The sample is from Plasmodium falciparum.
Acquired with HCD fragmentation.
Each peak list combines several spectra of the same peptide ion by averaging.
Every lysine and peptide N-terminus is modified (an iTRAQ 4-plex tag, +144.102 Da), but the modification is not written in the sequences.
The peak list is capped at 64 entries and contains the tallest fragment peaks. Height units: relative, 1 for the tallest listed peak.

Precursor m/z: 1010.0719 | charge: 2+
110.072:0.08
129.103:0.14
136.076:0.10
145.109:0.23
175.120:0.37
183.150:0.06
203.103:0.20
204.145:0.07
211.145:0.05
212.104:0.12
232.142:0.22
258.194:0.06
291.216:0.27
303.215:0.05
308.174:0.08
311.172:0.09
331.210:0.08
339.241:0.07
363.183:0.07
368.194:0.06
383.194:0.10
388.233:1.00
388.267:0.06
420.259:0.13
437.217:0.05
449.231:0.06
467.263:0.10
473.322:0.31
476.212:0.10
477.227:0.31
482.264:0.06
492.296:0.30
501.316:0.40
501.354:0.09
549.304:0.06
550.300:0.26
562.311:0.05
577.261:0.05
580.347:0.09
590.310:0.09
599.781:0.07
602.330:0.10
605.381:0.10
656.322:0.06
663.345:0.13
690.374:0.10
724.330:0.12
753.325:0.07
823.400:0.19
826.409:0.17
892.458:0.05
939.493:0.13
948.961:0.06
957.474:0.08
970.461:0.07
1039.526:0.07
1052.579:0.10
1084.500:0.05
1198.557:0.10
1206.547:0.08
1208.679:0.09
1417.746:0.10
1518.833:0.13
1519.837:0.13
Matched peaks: {"291.216": "y1", "420.259": "y2", "549.304": "y3", "663.345": "y4", "826.409": "y5", "939.493": "y6", "1052.579": "y7", "1208.679": "y9", "1518.833": "y12", "232.142": "b1", "331.210": "b2", "388.233": "b3", "501.316": "b4", "204.145": "a1", "303.215": "a2", "473.322": "a4", "311.172": "int. PNV", "368.194": "int. PNVG", "467.263": "int. PNVGV", "580.347": "int. PNVGVI", "136.076": "imm(Y)", "145.109": "tag ion", "1519.837": "y12 isotope"}
Leading candidate: SVGIPNVGVIIYNEEK, probability 99%
PTMs: only the fixed ones
Formula: C86[13C]6H151N21[15N]2O27
Calculated monoisotopic mass: 2018.1292 Da